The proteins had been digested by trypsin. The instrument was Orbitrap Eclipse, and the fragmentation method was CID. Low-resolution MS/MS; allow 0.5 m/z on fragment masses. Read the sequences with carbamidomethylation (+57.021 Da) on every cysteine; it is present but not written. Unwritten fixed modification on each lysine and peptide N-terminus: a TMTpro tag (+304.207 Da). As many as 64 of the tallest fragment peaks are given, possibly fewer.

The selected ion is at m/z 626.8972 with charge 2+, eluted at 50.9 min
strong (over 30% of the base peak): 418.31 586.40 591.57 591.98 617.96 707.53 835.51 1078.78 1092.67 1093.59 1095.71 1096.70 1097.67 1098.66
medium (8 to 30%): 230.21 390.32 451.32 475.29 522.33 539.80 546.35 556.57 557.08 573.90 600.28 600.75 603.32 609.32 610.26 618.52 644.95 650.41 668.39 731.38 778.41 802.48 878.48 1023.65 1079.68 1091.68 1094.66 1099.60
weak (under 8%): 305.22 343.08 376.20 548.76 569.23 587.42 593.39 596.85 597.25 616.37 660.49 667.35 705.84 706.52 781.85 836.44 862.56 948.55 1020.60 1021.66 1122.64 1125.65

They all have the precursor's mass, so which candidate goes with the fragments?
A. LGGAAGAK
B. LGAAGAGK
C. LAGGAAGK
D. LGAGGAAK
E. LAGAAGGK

Option D, LGAGGAAK.

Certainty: 0.99
Peak assignments: 390.32 a1, 418.31 b1, 451.32 y1, 475.29 b2, 522.33 y2, 546.35 b3, 593.39 y3, 603.32 b4, 617.96 p-H2O²⁺, 650.41 y4, 660.49 b5, 707.53 y5, 731.38 b6, 778.41 y6, 802.48 b7, 835.51 y7, 836.44 y7 iso1